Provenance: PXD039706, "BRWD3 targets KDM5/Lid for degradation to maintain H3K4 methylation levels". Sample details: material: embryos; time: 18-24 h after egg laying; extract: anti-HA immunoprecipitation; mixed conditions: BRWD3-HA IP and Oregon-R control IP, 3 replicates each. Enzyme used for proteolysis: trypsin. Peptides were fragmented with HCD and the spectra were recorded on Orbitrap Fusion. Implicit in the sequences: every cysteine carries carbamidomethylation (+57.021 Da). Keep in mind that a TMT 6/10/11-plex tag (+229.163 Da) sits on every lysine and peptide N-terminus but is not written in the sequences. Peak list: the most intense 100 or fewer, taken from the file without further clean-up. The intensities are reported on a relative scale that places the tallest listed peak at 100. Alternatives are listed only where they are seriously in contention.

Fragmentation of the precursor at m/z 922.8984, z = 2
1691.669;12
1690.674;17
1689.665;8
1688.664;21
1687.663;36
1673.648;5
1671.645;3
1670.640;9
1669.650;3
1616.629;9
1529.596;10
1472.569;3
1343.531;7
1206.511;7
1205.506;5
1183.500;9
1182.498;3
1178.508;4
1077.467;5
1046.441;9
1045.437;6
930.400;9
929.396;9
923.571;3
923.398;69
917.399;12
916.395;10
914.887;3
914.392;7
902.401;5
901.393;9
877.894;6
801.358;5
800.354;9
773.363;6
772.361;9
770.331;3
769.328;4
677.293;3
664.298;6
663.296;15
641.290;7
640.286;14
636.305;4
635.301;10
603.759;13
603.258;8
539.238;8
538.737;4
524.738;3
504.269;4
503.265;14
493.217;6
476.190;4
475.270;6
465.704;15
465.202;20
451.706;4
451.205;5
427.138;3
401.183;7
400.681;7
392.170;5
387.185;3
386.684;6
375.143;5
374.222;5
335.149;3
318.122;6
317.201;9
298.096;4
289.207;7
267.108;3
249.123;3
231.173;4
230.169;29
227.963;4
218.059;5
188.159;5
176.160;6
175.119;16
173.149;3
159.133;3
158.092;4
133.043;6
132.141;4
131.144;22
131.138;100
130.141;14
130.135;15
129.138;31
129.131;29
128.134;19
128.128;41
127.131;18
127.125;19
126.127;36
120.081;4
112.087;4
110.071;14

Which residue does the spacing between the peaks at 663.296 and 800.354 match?
Gap: 137.058 | Match: histidine (H) | Residue mass: 137.059

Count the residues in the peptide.
Residues: 13.

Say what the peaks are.
110.071: immonium H | 112.087: immonium R-17 | 120.081: immonium F | 126.127: tag reporter | 127.125: tag reporter | 127.131: tag reporter | 128.128: tag reporter | 128.134: tag reporter | 129.131: tag reporter | 129.138: tag reporter | 130.135: tag reporter | 130.141: tag reporter | 131.138: tag reporter | 131.144: tag reporter | 132.141: tag reporter+i | 133.043: immonium C(cam) | 158.092: y(1)-17 | 175.119: y(1) | 230.169: intact tag | 231.173: intact tag+i | 289.207: a(1) | 317.201: b(1) | 318.122: y(2)-17 | 335.149: y(2) | 374.222: b(2) | 375.143: y(3)-17 | 392.170: y(3) | 427.138: int ECH | 465.202: b(6)^2 | 465.704: b(6)^2+i | 475.270: a(3) | 476.190: y(4)-17 | 493.217: y(4) | 503.265: b(3) | 504.269: b(3)+i | 538.737: b(7)^2 | 603.258: b(8)^2 | 635.301: a(4) | 636.305: a(4)+i | 640.286: y(5) | 641.290: y(5)+i | 663.296: b(4) | 664.298: b(4)+i | 769.328: y(6) | 770.331: y(6)+i | 772.361: a(5) | 773.363: a(5)+i | 800.354: b(5) | 801.358: b(5)+i | 914.392: prec-17^2 | 914.887: prec-17^2+i | 916.395: y(7) | 917.399: y(7)+i | 929.396: b(6) | 930.400: b(6)+i | 1045.437: y(8) | 1182.498: y(9) | 1205.506: b(8)

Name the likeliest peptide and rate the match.
SGECHEFEFTGCR, high

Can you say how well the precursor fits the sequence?
Calc. m/z 922.8983, error +0.1 ppm.

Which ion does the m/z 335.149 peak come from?
That peak, m/z 335.149, is y(2): the last 2 residues (CR), charge 1+.

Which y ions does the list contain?
y1, y2, y3, y4, y5, y6, y7, y8 and y9.